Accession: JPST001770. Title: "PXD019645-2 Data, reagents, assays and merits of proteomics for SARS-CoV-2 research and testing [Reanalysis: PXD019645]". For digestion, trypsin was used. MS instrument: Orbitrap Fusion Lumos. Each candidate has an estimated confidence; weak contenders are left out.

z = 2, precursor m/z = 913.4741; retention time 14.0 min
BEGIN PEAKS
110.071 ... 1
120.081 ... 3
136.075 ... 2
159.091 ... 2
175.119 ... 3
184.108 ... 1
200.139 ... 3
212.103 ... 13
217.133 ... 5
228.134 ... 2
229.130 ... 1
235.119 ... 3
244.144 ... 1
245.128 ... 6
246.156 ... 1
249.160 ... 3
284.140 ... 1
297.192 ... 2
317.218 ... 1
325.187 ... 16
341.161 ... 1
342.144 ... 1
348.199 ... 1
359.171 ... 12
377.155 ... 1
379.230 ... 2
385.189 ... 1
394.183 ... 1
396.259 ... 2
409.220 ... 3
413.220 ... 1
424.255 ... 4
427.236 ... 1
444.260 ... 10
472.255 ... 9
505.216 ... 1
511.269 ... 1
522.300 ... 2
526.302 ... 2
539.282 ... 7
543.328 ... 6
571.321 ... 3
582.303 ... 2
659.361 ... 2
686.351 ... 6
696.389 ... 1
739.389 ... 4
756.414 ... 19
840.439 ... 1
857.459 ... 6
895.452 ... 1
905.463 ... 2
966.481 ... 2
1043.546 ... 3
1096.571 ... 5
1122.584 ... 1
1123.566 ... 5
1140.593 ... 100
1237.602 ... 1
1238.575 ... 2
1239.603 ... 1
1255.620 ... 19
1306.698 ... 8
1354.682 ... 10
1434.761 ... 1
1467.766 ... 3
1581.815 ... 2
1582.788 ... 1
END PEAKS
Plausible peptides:
  FPNLVDPWTPHLYAR (near certain, 99%)
Theoretical neutral mass: 1824.9311 Da
Intensity explained: 88%
Cleavages seen: 13 of 14
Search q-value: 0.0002
Order not fixed by the main ion series: F1-P2
Annotation: 110.071 -> H immonium | 120.081 -> F immonium | 136.075 -> Y immonium | 159.091 -> W immonium | 175.119 -> y1 | 184.108 -> int. PN-28 | 200.139 -> int. NL-28 | 212.103 -> int. PN | 217.133 -> a2 | 228.134 -> int. NL | 229.130 -> y2-17 | 235.119 -> int. PH | 245.128 -> b2 | 246.156 -> y2 | 284.140 -> int. PW | 325.187 -> int. PNL | 341.161 -> b3-18 | 342.144 -> b3-17 | 359.171 -> b3 | 385.189 -> int. PWT | 409.220 -> y3 | 424.255 -> int. PNLV | 444.260 -> a4 | 472.255 -> b4 | 511.269 -> int. PHLY | 522.300 -> y4 | 539.282 -> int. PNLVD | 543.328 -> a5 | 571.321 -> b5 | 582.303 -> int. PHLYA | 659.361 -> y5 | 686.351 -> b6 | 739.389 -> y6-17 | 756.414 -> y6 | 840.439 -> y7-17 | 857.459 -> y7 | 1043.546 -> y8 | 1122.584 -> y9-18 | 1123.566 -> y9-17 | 1140.593 -> y9 | 1237.602 -> y10-18 | 1255.620 -> y10 | 1354.682 -> y11 | 1467.766 -> y12 | 1581.815 -> y13